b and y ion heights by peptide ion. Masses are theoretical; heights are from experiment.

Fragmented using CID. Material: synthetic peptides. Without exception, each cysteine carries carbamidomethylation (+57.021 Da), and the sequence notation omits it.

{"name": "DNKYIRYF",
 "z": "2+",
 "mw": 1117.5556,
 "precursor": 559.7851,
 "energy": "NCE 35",
 "mz": [230.077, 261.121, 329.150, 358.172, 381.203, 395.714, 445.250, 477.246, 485.251, 502.272, 521.235, 598.335, 634.320, 761.398, 790.421, 889.493, 953.484],
 "height": [2, 1, 5, 6, 1, 4, 24, 11, 25, 96, 26, 54, 6, 100, 10, 9, 1],
 "ann": ["b2", "b4(2+)", "y2", "b3", "y5(2+)", "b6(2+)", "y6(2+)", "b7(2+)", "y3", "y7(2+)", "b4", "y4", "b5", "y5", "b6", "y6", "b7"]}

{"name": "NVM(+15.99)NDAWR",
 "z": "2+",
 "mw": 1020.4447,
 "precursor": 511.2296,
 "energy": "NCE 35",
 "mz": [175.119, 214.119, 331.156, 361.198, 404.674, 432.235, 454.208, 475.197, 547.262, 590.224, 661.305, 808.341, 847.340],
 "height": [6, 19, 1, 24, 14, 12, 27, 4, 7, 6, 35, 100, 6],
 "ann": ["y1", "b2", "y5(2+)", "y2", "y6(2+)", "y3", "y7(2+)", "b4", "y4", "b5", "y5", "y6", "b7"]}

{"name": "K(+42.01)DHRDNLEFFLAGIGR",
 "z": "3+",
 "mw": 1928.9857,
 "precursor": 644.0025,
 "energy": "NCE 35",
 "mz": [232.140, 237.145, 286.140, 293.687, 345.224, 347.667, 367.221, 402.246, 404.688, 423.199, 440.756, 461.230, 473.283, 505.277, 525.752, 561.819, 579.300, 586.367, 599.286, 618.840, 672.820, 694.327, 729.362, 733.436, 754.404, 764.881, 793.392, 808.370, 822.934, 849.934, 878.444, 880.504, 921.454, 1009.547, 1050.496, 1122.631, 1197.565, 1344.633],
 "height": [5, 3, 34, 2, 8, 3, 2, 60, 10, 3, 6, 20, 75, 2, 89, 23, 8, 79, 100, 25, 63, 8, 81, 37, 5, 54, 23, 4, 23, 10, 7, 45, 7, 14, 11, 2, 5, 2],
 "ann": ["y2", "y5(2+)", "b2", "y6(2+)", "y3", "b5(2+)", "y7(2+)", "y4", "b6(2+)", "b3", "y8(2+)", "b7(2+)", "y5", "y9(2+)", "b8(2+)", "y10(2+)", "b4", "y6", "b9(2+)", "y11(2+)", "b10(2+)", "b5", "b11(2+)", "y7", "y13(2+)", "b12(2+)", "b13(2+)", "b6", "y14(2+)", "b14(2+)", "b15(2+)", "y8", "b7", "y9", "b8", "y10", "b9", "b10"]}